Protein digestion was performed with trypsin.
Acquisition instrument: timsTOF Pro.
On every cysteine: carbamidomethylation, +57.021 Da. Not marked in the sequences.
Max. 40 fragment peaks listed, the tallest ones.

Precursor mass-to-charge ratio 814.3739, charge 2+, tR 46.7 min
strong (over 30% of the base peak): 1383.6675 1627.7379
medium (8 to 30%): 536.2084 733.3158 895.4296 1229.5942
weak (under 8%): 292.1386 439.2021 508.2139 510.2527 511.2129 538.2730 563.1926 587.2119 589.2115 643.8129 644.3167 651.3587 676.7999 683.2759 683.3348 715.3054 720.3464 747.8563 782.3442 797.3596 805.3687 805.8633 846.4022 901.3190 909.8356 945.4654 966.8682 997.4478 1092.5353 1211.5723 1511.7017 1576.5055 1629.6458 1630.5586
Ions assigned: 733.3158 y6, 846.4022 y7 +L, 945.4654 y8 +V, 1092.5353 y9 +F, 1229.5942 y10 +H, 643.8129 y11++ +G, 1383.6675 y12 +P, 536.2084 b5, 683.2759 b6 +F, 782.3442 b7 +V, 895.4296 b8 +L, 676.7999 b12++, 715.3054 y6-H2O, 683.3348 y12-H2O++, 747.8563 y13-H2O++, 508.2139 a5, 805.3687 precursor-H2O++, 805.8633 precursor-NH3++, 1627.7379 precursor, 292.1386 internal-PGH, 538.2730 internal-PGHFV, 587.2119 internal-PCAEE, 651.3587 internal-PGHFVL, 644.3167 y11++ M+1
Interpretation: DEPGHFVLPCAEEK (99%)
Theoretical neutral mass: 1626.7348 Da | Bond coverage: 8 of 13 | Observed mass: 1626.733 Da | Order not shown by the fragments: D1-E2, P9-E12, E13-K14